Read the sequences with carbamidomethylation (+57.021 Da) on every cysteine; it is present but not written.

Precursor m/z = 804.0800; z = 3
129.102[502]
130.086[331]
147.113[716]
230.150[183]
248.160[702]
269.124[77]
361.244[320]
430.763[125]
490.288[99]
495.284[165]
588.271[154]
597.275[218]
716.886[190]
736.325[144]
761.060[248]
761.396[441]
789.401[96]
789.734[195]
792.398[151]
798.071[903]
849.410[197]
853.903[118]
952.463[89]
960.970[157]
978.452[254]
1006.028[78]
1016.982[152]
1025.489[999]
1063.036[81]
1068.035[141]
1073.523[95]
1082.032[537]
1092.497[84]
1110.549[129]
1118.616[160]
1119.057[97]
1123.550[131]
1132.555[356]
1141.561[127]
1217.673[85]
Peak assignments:
  129.102 y1-H2O
  130.086 y1-NH3
  147.113 y1
  230.150 y2-H2O
  248.160 y2
  269.124 b2-NH3
  361.244 y3
  430.763 y7++
  490.288 y4
  495.284 y8++
  588.271 b10-H2O++
  597.275 b10++
  716.886 y12++
  736.325 b6
  761.060 y19+++
  761.396 y19+++ isotope
  798.071 prec-H2O+++
  849.410 b7
  853.903 b14++
  952.463 b16-NH3++
  960.970 b16++
  978.452 b8
  1016.982 b17-NH3++
  1025.489 b17++
  1063.036 y18++
  1073.523 b18-NH3++
  1082.032 b18++
  1092.497 b9
  1123.550 b19-H2O++
  1132.555 b19++
  1217.673 y10
Leading candidate: ERDFTSLENTVEERLTELTK
Match probability: 0.99
Modifications: none
Chemical formula: C102H168N28O39
Bond coverage: 14 of 19
Protein: Cytoskeleton-associated protein 4 (CKAP4, Q07065)
Observed mass: 2409.218 Da

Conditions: The biological source of the sample is Homo sapiens. Sample details: clinical group: histologically normal; time: fetal; material: ovary; extract: basic reversed-phase peptide fractionation; method: basic reversed-phase fractionation, LTQ Orbitrap Velos; fraction: 12. Enzymatic digestion was performed using trypsin. The data were collected using HCD fragmentation.